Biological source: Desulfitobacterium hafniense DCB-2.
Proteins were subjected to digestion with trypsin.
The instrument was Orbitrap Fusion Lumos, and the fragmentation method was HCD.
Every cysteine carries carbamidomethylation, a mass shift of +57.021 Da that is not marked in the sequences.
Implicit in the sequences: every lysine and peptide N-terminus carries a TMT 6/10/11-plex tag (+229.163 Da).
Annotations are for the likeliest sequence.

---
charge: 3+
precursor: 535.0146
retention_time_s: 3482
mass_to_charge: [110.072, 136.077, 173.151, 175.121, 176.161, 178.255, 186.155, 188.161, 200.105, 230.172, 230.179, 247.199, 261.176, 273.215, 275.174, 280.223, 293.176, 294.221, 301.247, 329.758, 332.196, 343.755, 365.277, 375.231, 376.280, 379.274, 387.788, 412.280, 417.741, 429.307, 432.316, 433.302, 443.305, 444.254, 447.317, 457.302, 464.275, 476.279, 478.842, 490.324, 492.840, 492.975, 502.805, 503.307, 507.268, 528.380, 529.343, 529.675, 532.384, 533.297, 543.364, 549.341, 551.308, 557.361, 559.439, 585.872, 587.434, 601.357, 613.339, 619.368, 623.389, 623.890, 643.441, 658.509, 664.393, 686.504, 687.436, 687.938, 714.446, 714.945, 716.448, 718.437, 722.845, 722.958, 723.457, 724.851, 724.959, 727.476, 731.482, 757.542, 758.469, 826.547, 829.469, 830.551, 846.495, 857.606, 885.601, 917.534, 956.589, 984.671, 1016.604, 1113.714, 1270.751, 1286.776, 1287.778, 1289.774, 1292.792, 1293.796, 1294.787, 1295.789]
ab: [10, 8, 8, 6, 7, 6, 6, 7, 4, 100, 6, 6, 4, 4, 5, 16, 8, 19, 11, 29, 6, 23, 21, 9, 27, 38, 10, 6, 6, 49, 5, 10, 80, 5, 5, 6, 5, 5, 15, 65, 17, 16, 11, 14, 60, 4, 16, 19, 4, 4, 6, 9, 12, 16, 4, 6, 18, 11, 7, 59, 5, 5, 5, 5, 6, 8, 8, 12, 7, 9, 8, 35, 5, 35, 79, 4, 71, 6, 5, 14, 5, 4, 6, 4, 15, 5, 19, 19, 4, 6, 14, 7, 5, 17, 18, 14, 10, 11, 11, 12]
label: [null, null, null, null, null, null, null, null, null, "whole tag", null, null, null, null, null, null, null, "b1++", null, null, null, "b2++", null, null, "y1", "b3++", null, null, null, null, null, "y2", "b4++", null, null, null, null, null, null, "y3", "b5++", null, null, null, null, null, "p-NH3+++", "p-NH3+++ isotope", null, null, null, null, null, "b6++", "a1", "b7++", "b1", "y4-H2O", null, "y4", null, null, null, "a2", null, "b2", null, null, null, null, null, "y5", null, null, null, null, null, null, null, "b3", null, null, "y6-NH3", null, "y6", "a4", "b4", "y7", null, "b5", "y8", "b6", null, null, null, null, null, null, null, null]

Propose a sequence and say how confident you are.
KVAQVEGGK - confident

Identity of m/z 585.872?
For m/z 585.872, the assignment is b7++: the first 7 residues (KVAQVEG), charge 2+.